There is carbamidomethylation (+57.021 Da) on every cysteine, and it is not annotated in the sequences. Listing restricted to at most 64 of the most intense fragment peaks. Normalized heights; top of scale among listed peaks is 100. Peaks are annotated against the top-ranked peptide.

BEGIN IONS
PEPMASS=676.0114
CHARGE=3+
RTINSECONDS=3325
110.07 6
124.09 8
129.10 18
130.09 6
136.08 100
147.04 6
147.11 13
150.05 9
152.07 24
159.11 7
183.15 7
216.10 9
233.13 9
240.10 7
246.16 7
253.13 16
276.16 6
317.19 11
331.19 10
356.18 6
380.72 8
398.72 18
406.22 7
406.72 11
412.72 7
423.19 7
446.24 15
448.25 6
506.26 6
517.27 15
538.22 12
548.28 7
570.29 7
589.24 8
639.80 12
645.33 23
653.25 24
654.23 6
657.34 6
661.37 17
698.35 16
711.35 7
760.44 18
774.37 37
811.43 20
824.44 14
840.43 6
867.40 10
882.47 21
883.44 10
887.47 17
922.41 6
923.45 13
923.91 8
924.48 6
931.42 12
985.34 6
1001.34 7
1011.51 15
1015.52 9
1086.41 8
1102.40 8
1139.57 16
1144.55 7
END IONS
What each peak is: 246.16 y2 | 446.24 y4 | 517.27 y5 | 645.33 y6 | 774.37 y7 | 1015.52 y9 | 1144.55 y10 | 698.35 b6 | 811.43 b7 | 406.22 b7++ | 882.47 b8 | 1011.51 b9 | 506.26 b9++ | 1139.57 b10 | 570.29 b10++ | 233.13 b4-H2O++
Proposed peptide: KPQETNLAEQLEQAAEAR
Estimated probability: 0.99
Backbone bonds with an ion: 10 of 17; Protein: ubiquitinyl hydrolase 1 (Usp28, Q8BZ53); Residues: 405-422; Protein's organism: Mus musculus; Measured neutral mass: 2025.012 Da; Order taken from the database: K1-N6, A15-E16, A17-R18

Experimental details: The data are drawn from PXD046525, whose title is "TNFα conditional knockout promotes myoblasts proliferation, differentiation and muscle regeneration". Source organism: Mus musculus. The proteins underwent trypsin digestion. Mass spectrometer: Orbitrap Exploris 480. Fragmentation method: HCD.